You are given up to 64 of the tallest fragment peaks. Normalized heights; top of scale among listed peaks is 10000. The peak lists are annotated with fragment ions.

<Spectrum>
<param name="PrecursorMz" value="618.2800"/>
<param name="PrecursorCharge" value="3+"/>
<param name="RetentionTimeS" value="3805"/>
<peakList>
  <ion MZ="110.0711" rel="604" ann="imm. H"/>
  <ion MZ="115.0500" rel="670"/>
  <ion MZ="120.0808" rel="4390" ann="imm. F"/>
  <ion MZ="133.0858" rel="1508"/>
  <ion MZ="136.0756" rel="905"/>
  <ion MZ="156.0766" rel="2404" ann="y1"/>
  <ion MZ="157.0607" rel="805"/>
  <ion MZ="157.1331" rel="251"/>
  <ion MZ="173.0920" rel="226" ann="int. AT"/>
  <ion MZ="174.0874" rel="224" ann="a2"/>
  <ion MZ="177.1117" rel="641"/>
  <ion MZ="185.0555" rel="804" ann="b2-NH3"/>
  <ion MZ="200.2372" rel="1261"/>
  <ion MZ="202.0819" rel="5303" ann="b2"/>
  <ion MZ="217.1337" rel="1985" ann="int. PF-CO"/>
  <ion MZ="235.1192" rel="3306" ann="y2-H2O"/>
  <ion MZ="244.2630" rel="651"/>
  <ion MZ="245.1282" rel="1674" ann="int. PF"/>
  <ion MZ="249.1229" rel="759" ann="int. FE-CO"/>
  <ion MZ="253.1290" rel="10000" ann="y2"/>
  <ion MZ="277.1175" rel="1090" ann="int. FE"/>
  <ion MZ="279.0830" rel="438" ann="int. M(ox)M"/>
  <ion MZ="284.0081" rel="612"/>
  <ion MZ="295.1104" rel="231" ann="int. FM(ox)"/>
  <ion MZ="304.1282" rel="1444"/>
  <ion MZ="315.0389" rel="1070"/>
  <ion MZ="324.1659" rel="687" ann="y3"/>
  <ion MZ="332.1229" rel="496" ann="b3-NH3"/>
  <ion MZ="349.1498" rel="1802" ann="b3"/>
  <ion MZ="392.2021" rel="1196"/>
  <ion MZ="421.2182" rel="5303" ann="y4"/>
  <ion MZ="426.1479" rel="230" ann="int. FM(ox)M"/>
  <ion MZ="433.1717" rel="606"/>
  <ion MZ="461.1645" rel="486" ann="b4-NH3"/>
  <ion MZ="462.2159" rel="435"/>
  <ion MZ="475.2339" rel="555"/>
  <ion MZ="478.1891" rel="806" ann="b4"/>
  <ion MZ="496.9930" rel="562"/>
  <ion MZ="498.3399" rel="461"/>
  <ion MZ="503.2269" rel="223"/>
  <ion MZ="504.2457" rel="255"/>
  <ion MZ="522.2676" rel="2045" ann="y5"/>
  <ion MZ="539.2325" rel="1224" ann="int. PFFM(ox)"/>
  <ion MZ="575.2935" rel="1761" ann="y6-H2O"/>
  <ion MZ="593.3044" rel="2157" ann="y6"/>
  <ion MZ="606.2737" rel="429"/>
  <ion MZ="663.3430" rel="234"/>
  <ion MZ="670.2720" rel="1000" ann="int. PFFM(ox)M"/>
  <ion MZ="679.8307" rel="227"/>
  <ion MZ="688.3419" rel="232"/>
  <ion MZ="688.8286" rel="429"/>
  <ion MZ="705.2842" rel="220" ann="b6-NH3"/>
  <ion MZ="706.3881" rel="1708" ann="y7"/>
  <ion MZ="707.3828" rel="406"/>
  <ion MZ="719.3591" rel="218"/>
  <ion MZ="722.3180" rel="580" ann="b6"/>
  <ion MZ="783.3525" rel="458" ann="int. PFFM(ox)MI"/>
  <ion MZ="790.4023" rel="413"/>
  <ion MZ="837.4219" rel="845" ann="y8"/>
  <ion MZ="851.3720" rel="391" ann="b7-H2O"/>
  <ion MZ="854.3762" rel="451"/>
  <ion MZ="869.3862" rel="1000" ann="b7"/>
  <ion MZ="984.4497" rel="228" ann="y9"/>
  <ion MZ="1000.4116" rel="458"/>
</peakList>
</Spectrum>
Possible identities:
1) SNFEPFFM(ox)MIATPAPH, probability 65%
2) SNFEPFFMM(ox)IATPAPH, probability 25%
Too few site-determining ions to place the modification firmly.
Protein: N-acetylglucosamine-6-sulfatase (GNS, P15586)
Species: Homo sapiens
Neutral mass: 1851.818 Da

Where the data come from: This sample is of Homo sapiens origin. Fragmentation: HCD.